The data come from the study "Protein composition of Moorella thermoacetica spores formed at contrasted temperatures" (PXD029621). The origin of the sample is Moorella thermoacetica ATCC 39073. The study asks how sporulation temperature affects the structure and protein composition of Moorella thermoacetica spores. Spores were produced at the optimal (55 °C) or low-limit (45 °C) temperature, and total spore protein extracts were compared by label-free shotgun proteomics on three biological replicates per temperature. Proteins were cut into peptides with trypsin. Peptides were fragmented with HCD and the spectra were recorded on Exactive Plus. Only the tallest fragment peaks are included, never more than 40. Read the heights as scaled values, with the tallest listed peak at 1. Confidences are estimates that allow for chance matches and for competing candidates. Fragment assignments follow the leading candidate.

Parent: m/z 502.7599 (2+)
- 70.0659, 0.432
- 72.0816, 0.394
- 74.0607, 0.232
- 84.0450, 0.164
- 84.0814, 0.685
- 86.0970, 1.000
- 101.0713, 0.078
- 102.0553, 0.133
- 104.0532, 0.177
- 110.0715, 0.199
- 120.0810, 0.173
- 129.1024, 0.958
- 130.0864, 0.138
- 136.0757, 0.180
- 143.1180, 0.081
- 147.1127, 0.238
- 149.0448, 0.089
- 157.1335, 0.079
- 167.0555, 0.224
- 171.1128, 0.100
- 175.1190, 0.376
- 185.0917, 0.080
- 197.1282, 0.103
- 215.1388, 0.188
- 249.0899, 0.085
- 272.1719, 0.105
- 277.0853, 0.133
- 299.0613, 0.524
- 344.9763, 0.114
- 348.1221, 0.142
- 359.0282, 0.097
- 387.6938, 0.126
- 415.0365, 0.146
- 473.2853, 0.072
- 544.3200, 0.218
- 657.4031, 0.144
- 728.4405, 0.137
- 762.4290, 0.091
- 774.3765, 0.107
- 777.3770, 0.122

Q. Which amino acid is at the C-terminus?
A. Arginine, i.e. R.

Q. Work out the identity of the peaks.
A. y1 +R (175.1190); y4 +IQG (473.2853); y5 +A (544.3200); y6 +I (657.4031); y7 +A (728.4405); b2 +M(ox)E (277.0853); b3 +A (348.1221); a2 (249.0899); immonium E-H2O (84.0450); immonium L/I (86.0970); immonium Q (101.0713); immonium E (102.0553); immonium M (104.0532)

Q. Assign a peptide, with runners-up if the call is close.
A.
#1 M(ox)EAIAIQGR, probability 90%

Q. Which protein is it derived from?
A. UDP-N-acetylglucosamine 1-carboxyvinyltransferase (murA, Q2RFY2), residues 1 to 9 (shared; other genes: 1).

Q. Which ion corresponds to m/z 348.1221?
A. m/z 348.1221: b3, the first 3 residues (MEA), charge 1+.

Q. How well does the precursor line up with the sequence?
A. Calculation gives m/z 502.7633, hence an error of -6.8 ppm.